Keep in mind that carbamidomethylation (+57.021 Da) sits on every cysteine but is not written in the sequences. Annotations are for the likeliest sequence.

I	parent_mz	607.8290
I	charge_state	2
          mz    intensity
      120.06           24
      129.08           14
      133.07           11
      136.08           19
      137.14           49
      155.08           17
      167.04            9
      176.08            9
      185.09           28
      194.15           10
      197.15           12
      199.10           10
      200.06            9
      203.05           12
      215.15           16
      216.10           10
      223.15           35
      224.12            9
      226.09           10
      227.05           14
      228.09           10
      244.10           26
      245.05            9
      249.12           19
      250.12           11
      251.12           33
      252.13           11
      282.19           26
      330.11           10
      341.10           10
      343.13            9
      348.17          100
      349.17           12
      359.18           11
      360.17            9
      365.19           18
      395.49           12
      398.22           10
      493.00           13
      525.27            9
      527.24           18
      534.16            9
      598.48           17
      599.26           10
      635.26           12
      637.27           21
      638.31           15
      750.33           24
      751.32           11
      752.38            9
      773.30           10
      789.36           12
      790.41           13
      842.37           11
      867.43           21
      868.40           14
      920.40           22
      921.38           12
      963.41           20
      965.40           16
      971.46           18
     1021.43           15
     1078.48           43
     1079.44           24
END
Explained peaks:
y1 185.09
y2 348.17
y5 637.27
y6 750.33
y8 920.40
y9 1021.43
y10 1078.48
b2 194.15
b9 867.43
y1-H2O 167.04
y2-H2O 330.11
b2-H2O 176.08
immonium Y 136.08
y6 13C 751.32
b9 13C 868.40
y8 13C 921.38
y10 13C 1079.44
Best match: K[Label:13C(6)15N(2)]GTGLLSSDYR[Label:13C(6)15N(4)]
Match confidence: 99%
Modifications: a heavy SILAC label on K1 and a heavy SILAC label on R11
Source protein: Zinc finger CCCH-type antiviral protein 1 (ZC3HAV1, Q7Z2W4)
Species: Homo sapiens
Neutral mass: 1213.643 Da
Stretches of unproven order: G4-L5, S7-D9

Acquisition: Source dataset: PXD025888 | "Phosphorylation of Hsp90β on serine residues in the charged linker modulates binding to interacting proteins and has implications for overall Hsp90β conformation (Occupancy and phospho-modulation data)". Biological source: Homo sapiens. These spectra were measured on Orbitrap Fusion. Fragment masses are of low resolution, good to about 0.5 m/z.